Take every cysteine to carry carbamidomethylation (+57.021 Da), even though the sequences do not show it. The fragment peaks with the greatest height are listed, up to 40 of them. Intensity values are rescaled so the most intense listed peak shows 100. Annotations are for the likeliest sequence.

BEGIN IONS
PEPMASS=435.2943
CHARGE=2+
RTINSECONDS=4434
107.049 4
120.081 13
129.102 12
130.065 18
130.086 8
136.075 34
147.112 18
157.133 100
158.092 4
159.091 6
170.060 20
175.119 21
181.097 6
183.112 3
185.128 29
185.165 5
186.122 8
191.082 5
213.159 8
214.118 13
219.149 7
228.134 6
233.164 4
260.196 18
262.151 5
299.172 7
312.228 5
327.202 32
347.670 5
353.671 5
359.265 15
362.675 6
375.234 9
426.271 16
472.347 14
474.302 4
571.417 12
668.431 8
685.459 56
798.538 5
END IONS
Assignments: 147.112 is y1 +K, 260.196 is y2 +L, 359.265 is y3 +V, 472.347 is y4 +L, 571.417 is y5 +V, 685.459 is y6 +N, 798.538 is y7 +L, 185.128 is b2 +AL, 299.172 is b3 +N, 129.102 is y1-H2O, 130.086 is y1-NH3, 668.431 is y6-NH3, 157.133 is a2, 185.165 is internal VL-CO, 186.122 is internal NV-CO, 213.159 is internal VL, 214.118 is internal NV, 228.134 is internal LN, 312.228 is internal VLV, 327.202 is internal LNV, 426.271 is internal NVLV
Candidate peptides:
  ALNVLVLK [high, 99%]
PTMs: none | Precursor mass error: -0.6 ppm | Bond coverage: 7 of 7 | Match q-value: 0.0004 | Order taken from the database: none

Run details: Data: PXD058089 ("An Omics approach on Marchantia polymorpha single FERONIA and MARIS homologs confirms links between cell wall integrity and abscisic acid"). The biological source of the sample is Marchantia polymorpha. Sample conditions: run type: fraction series; material: thallus with rhizoids; pooled conditions: Tak-1, Tak-2, Mpfer-1, Mpmri-1; extract: strong cation exchange fractionation; fraction: SCX fraction 8. Proteins were cut into peptides with trypsin. Instrument: Q Exactive Plus; fragmentation: HCD.